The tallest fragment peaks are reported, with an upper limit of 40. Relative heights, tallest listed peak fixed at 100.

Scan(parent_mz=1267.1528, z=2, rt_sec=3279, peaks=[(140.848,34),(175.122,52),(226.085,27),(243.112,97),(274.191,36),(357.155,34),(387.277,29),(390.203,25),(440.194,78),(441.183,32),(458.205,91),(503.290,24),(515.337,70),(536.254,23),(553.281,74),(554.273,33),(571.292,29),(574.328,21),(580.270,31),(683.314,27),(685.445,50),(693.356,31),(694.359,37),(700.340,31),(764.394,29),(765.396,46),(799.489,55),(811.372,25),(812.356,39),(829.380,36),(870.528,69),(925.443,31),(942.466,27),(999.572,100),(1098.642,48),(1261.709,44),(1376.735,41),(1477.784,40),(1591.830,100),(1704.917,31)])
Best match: NQNTIEEINTDYVEANGIQIVR
Confidence: 0.99
PTMs: none | Molecular formula: C107H173N31O40 | Calculated mass: 2532.2456 Da | Explained intensity: 81% | Bonds covered: 19 of 21 | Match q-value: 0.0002 | Source protein: lipoate--protein ligase (lplJ, A0A1D2LUD1) | Residues: 47-68 | Protein's organism: Brochothrix thermosphacta | Neutral mass: 2532.291 Da
Matched peaks: {"175.122": "y1", "274.191": "y2", "387.277": "y3", "515.337": "y4", "685.445": "y6", "799.489": "y7", "870.528": "y8", "999.572": "y9", "1098.642": "y10", "1261.709": "y11", "1376.735": "y12", "1477.784": "y13", "1591.830": "y14", "1704.917": "y15", "243.112": "b2", "357.155": "b3", "458.205": "b4", "571.292": "b5", "700.340": "b6", "829.380": "b7", "942.466": "b8", "226.085": "b2-NH3", "440.194": "b4-H2O", "441.183": "b4-NH3", "553.281": "b5-H2O", "683.314": "b6-NH3", "811.372": "b7-H2O", "812.356": "b7-NH3", "925.443": "b8-NH3"}

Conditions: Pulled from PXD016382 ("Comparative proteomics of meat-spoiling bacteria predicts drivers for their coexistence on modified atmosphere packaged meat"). Experimental condition: material: bacterial cells; medium: meat simulation medium; time: exponential growth phase. The proteins underwent trypsin digestion. Instrument: Q Exactive HF-X (fragmentation by HCD).